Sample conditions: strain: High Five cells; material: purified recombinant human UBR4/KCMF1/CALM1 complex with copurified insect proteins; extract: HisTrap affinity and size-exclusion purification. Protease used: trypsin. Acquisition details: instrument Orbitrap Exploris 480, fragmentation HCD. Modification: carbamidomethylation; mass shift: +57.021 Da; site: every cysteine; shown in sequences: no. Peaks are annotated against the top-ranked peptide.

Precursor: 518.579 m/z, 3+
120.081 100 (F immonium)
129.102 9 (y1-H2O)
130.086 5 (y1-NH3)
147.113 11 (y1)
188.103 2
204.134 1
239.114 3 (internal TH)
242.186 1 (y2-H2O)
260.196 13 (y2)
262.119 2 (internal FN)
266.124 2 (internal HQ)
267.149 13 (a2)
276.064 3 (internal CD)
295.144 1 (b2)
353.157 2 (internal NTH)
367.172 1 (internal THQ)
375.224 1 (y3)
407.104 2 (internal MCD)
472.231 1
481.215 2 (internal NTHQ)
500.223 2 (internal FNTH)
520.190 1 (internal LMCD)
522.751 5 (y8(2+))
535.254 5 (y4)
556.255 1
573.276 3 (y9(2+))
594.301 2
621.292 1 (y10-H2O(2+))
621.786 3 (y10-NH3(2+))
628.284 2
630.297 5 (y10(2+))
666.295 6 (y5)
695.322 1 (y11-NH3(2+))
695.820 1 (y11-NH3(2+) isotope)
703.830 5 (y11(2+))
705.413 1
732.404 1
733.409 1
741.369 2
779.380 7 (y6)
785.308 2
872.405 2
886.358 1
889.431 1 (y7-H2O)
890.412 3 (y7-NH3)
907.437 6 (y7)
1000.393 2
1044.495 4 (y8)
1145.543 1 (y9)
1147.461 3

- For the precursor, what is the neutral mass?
  The expression (m/z − 1.00728) × 3 evaluates to 1552.715 Da.

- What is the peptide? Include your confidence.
  1. FFNTHQLMCDLK [confident, 99%]

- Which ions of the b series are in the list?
  b2.

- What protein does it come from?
  E3 ubiquitin-protein ligase (LOC113507692, A0A7E5WZW1), residues 1536 to 1547.

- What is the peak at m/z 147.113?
  The ion at m/z 147.113 is y1, corresponding to the last residue (K), charge 1+.

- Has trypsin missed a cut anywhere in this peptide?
  No, none.